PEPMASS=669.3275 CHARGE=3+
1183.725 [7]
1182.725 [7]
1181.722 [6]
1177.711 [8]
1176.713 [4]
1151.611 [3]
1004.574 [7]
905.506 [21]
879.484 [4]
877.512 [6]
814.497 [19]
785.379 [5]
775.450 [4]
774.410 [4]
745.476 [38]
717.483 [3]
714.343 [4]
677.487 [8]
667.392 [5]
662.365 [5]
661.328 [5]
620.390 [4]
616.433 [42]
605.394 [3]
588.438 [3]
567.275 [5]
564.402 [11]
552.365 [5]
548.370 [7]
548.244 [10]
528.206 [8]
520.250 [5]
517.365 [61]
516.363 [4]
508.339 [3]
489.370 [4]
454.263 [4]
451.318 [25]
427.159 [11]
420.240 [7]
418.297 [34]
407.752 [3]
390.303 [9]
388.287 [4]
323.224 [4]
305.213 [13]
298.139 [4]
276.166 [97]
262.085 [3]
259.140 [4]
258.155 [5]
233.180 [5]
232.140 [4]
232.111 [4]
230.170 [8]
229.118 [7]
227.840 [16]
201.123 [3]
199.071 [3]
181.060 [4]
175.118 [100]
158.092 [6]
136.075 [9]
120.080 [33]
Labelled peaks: 175.118 -> y1; 276.166 -> y2; 427.159 -> y3; 528.206 -> y4; 418.297 -> b1; 517.365 -> b2; 616.433 -> b3; 745.476 -> b4; 905.506 -> b5; 1004.574 -> b6; 1151.611 -> b7; 158.092 -> y1-NH3; 258.155 -> y2-H2O; 259.140 -> y2-NH3; 390.303 -> a1; 489.370 -> a2; 588.438 -> a3; 717.483 -> a4; 877.512 -> a5; 201.123 -> int(VT); 229.118 -> int(VE); 262.085 -> int(M(ox)N); 305.213 -> whole tag
Match: (tmtpro)-LVVEC(cam)VM(ox)NNVTC(triox)TR
Certainty: fairly high, 90%
Modified residues: a TMTpro tag on the N-terminus, carbamidomethylation on C5, oxidation on M7 and trioxidation on C12
Molecular formula: C74[13C]7H141N21[15N]2O29S3
Calculated mass: 2004.9603 Da
Mass error: +0.2 ppm
Backbone bonds with an ion: 11 of 13
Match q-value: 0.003
Protein's organism: Homo sapiens
Observed mass: 2004.961 Da
Stretches of unproven order: N8-V10

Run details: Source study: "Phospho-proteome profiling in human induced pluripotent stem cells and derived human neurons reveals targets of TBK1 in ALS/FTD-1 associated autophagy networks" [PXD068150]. Sample source (organism): Homo sapiens. Enzymatic digestion was performed using trypsin. Dissociation method: HCD.